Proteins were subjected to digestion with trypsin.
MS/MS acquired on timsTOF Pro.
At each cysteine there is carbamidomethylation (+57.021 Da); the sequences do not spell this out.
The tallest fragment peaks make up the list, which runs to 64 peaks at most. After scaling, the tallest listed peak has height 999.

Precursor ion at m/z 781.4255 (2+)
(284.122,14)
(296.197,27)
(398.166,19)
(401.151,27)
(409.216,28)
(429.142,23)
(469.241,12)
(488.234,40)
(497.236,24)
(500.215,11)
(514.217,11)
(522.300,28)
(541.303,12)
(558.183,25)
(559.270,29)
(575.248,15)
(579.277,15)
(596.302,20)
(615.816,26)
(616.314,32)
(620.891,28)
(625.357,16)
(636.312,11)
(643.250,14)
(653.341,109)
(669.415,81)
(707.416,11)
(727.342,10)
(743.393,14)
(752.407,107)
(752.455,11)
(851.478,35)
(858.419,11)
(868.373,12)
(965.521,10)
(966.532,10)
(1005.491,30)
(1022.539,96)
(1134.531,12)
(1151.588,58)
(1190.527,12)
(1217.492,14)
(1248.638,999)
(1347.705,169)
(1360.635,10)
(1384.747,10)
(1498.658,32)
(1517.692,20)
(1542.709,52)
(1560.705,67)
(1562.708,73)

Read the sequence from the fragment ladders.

Converting the precursor at m/z 781.4255 (2+) to neutral mass gives 1560.836 Da.

y ions in order from the C-terminus, measured from water plus a proton (19.018):
y ion 409.216: +390.198 = unidentified residues
y ion 522.300: +113.084 = L/I
y ion 653.341: +131.041 = M
y ion 752.407: +99.066 = V
y ion 851.478: +99.071 = V
y ion 965.521: +114.043 = N
y ion 1022.539: +57.018 = G
y ion 1151.588: +129.049 = E
y ion 1248.638: +97.050 = P
y ion 1347.705: +99.067 = V
What is left from the last y ion to MH+: 214.14 = possibly L/I + T

So far the sequence reads {214.14}VPEGNVVML{390.198}, with masses in place of the unread parts. Read L as L or I.

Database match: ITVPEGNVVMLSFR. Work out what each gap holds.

IT weighs 214.132, for the gap of 214.14.
SFR weighs 390.202, for the gap of 390.198.
Calculated mass 1560.833 Da; observed 1560.836 Da.

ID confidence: secure, 99%
Annotated peaks: 409.216 y3, 522.300 y4, 653.341 y5, 752.407 y6, 851.478 y7, 965.521 y8, 1022.539 y9, 1151.588 y10, 1248.638 y11, 1347.705 y12, 636.312 y5-NH3, 615.816 y11-H2O 2+, 616.314 y11-NH3 2+, 296.197 b3-H2O, 284.122 internal PEG, 398.166 internal PEGN, 497.236 internal PEGNV, 596.302 internal PEGNVV, 966.532 y8 isotope